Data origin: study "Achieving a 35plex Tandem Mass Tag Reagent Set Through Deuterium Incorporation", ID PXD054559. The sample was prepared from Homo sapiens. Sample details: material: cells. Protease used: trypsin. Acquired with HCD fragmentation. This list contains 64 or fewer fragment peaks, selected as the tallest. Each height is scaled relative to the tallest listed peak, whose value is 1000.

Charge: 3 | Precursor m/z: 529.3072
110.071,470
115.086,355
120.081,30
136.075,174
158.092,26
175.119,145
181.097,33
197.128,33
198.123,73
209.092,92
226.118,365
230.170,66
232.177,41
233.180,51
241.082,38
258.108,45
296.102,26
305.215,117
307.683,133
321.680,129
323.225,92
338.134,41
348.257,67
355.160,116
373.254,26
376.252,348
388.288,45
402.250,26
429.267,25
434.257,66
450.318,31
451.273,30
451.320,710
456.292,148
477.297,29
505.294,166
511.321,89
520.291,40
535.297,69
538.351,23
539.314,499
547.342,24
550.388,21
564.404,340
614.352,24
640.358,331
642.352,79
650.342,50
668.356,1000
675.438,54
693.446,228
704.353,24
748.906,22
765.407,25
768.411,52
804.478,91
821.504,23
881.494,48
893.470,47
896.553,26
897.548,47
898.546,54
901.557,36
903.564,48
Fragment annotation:
ion	m/z
b3	668.356
y1	451.320
b2	539.314
PQ internal	226.118
b1	376.252
y2	564.404
a3	640.358
y3	693.446
immonium Y	136.075
tag ion	305.215
EPQ internal	355.160
y4-NH3	804.478
a2	511.321
PQ-CO internal	198.123
a1	348.257
y3-H2O	675.438
b3-H2O	650.342
b5	893.470
QE internal	258.108
y5-NH3++	451.273
y4-H2O++	402.250
b4	765.407
y4	821.504
Likeliest peptide: (+304.21)-AYEPQELK(+304.21)
Probability: 99%
Modifications: a TMTpro tag on the N-terminus and a TMTpro tag on K8
Monoisotopic mass: 1584.9009 Da
Share of listed intensity explained: 62%
Bond coverage: 7 of 7